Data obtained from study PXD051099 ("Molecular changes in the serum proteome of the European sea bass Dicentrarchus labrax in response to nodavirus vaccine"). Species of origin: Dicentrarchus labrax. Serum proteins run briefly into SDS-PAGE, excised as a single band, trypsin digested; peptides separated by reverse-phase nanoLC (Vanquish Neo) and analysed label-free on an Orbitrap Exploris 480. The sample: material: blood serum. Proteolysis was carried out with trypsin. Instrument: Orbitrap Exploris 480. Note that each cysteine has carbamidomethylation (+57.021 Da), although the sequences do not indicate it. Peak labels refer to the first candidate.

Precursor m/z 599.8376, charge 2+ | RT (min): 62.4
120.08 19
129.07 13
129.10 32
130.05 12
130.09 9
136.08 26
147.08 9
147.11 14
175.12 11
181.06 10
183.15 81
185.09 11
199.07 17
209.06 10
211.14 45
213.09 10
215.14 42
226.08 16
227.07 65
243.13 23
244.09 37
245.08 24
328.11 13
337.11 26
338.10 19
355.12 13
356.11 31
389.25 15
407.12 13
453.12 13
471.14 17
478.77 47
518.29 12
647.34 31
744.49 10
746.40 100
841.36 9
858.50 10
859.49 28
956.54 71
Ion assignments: 215.14 = a2, 243.13 = b2, 389.25 = y3, 478.77 = y8^2, 518.29 = y4, 647.34 = y5, 746.40 = y6, 859.49 = y7, 956.54 = y8
First choice: LEPIVEELRT, probability 99%
Elemental formula: C53H91N13O18
Theoretical neutral mass: 1197.6605 Da
Bonds covered: 6 of 9
Source protein: Apolipoprotein A-I (LOC127362115, A0A8P4GDQ8)
Cleavage: one end was not made by the enzyme
Order not fixed by the main ion series: L1-E2, L8-T10